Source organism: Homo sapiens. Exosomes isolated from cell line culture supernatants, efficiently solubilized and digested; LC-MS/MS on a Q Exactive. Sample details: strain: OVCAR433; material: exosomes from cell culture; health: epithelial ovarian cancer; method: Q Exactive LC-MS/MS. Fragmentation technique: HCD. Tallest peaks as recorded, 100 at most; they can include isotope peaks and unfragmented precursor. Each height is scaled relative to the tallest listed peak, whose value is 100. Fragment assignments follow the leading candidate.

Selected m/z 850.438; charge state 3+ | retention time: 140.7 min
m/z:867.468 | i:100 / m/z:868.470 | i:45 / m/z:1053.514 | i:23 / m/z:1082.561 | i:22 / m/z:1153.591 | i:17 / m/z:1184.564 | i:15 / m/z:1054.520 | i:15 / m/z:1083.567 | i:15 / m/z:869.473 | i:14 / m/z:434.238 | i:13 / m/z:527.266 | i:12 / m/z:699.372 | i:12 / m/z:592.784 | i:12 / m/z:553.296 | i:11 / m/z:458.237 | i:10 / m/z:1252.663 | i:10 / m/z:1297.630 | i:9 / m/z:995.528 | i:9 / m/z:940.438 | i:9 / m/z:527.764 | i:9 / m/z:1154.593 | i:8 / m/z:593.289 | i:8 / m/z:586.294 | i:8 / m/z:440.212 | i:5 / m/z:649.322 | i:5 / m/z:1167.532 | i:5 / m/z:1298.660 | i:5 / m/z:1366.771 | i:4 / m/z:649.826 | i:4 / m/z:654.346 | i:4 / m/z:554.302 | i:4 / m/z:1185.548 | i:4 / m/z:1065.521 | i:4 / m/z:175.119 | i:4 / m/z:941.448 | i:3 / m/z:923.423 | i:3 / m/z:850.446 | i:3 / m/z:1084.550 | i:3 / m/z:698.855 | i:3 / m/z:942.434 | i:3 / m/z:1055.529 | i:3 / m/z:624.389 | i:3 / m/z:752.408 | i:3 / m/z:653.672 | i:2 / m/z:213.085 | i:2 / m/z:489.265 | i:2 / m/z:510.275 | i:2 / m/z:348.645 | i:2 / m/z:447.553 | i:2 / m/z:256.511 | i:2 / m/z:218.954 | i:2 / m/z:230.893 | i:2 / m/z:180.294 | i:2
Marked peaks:
175.119  y1
458.237  y4
586.294  y5
699.372  y6
867.468  y8
434.238  y8++
995.528  y9
1082.561  y10
1153.591  y11
1252.663  y12
213.085  b2
440.212  b4
553.296  b5
654.346  b6
940.438  b9
1053.514  b10
1184.564  b11
1297.630  b12
752.408  y7-H2O
489.265  y9-H2O++
1065.521  y10-NH3
1167.532  b11-NH3
554.302  b5 isotope
868.470  y8 isotope
869.473  y8 2nd isotope
941.448  b9 isotope
1054.520  b10 isotope
1055.529  b10 2nd isotope
1083.567  y10 isotope
1154.593  y11 isotope
Candidates, best first:
#1 PDVQITGN(deam)NIMLVASQPALQGPER (0.50)
#2 PDVQITGNN(deam)IMLVASQPALQGPER (0.50)
Source protein: Basement membrane-specific heparan sulfate proteoglycan core protein (HSPG2, P98160)
Residues: 1433-1456
Taxon: Homo sapiens